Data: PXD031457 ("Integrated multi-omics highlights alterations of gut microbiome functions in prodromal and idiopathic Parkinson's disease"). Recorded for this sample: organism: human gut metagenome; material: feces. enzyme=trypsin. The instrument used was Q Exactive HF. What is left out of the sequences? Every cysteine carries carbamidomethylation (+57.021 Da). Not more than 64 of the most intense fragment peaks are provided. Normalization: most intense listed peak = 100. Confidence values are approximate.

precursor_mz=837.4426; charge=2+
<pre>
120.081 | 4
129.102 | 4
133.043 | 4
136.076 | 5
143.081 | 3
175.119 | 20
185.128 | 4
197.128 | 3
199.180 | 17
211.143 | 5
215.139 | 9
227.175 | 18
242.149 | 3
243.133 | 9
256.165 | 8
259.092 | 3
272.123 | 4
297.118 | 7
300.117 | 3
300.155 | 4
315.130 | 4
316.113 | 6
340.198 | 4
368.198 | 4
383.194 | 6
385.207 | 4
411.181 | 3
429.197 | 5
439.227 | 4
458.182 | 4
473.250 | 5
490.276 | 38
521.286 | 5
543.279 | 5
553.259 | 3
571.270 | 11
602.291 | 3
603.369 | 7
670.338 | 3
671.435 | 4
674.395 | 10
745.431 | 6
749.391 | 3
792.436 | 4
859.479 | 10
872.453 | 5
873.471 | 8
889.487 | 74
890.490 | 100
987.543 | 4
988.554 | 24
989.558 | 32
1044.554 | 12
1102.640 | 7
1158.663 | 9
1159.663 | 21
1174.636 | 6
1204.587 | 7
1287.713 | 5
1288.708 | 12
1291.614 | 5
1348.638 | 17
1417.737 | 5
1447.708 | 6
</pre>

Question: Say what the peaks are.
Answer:
ion	m/z
y1	175.119
y4	490.276
y6	674.395
y7	745.431
y8	859.479
y9	987.543
y10	1044.554
y11	1204.587
y12	1291.614
y13	1348.638
y14	1447.708
b2	227.175
y4-NH3	473.250
a2	199.180
internal-AAL	256.165
immonium F	120.081
immonium C(cam)	133.043

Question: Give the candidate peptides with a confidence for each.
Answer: LLVGSCGQNAALPAFR
Probability correct: 0.99

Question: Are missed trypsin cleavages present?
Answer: Zero.

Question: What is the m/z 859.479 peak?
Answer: Peak m/z 859.479 -> y8: the last 8 residues (NAALPAFR), charge 1+.

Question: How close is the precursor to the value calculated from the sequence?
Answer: Since the calculated m/z is 837.4432, the error works out to -0.8 ppm.

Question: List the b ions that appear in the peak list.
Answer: b2.